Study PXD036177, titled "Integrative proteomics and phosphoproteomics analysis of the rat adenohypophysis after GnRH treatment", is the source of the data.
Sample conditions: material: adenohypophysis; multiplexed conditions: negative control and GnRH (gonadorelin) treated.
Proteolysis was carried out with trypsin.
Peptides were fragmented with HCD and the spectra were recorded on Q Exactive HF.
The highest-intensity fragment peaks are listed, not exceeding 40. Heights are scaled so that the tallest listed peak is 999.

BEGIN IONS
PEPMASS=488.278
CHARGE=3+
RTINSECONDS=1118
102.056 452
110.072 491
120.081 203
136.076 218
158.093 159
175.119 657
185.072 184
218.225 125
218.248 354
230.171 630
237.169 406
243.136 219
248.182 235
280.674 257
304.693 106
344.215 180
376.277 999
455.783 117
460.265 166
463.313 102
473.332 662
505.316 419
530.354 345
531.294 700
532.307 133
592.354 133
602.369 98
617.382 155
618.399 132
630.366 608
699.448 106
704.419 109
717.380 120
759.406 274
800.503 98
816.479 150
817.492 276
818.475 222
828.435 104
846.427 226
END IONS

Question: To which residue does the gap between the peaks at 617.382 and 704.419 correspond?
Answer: The gap is 87.037, which matches serine (S), residue mass 87.032.

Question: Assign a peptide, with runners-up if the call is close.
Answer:
* (tmt)-ETAVESSGPK(tmt) - 99%

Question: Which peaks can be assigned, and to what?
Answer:
immonium E: 102.06
intact tag: 230.17
y2^2: 237.17
y1: 376.28
b2: 460.27
y2: 473.33
y3: 530.35
b3: 531.29
a4: 602.37
y4: 617.38
b4: 630.37
y5: 704.42
b5: 759.41
b6-H2O: 828.44
b6: 846.43

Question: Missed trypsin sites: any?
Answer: Zero.

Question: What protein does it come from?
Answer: Spectrin alpha chain, erythrocytic 1 (Spta1, D4A678), residues 6 to 15.